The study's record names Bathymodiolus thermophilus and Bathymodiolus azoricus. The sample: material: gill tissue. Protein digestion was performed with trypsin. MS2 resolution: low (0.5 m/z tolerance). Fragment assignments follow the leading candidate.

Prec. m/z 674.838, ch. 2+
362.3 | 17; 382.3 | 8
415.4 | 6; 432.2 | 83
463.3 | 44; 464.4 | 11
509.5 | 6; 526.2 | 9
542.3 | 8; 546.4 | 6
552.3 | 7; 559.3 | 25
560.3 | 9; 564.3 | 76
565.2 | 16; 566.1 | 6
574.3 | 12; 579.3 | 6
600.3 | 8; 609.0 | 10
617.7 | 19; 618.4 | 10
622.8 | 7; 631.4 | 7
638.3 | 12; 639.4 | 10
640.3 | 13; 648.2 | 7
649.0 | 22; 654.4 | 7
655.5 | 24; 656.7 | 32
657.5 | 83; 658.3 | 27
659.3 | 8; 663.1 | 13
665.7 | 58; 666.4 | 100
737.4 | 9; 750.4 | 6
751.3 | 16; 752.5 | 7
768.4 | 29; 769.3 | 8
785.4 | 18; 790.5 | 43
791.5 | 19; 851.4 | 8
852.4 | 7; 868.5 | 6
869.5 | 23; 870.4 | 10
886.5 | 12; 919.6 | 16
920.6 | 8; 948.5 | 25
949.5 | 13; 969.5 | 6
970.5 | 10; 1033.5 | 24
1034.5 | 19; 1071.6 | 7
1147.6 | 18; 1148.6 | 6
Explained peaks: {"362.3": "y3 +TNK", "463.3": "y4 +T", "564.3": "y5 +T", "790.5": "y7 +LL", "919.6": "y8 +E", "1033.5": "y9 +N", "1147.6": "y10 +N", "574.3": "y10++", "559.3": "b5", "785.4": "b7 +LL", "886.5": "b8 +T", "546.4": "y5-H2O", "654.4": "b6-H2O", "768.4": "b7-NH3", "868.5": "b8-H2O", "869.5": "b8-NH3", "969.5": "b9-H2O", "970.5": "b9-NH3", "1071.6": "b10-NH3", "665.7": "precursor-H2O++", "464.4": "y4 13C", "560.3": "b5 13C", "565.2": "y5 13C", "769.3": "b7-NH3 13C", "791.5": "y7 13C", "870.4": "b8-NH3 13C", "920.6": "y8 13C", "1034.5": "y9 13C", "1148.6": "y10 13C"}
Leading candidate: NSNNELLTTTNK (almost certain)
Molecular formula: C54H93N17O23; Monoisotopic mass: 1347.6630 Da; Share of listed intensity explained: 47%; Cleavages seen: 7 of 11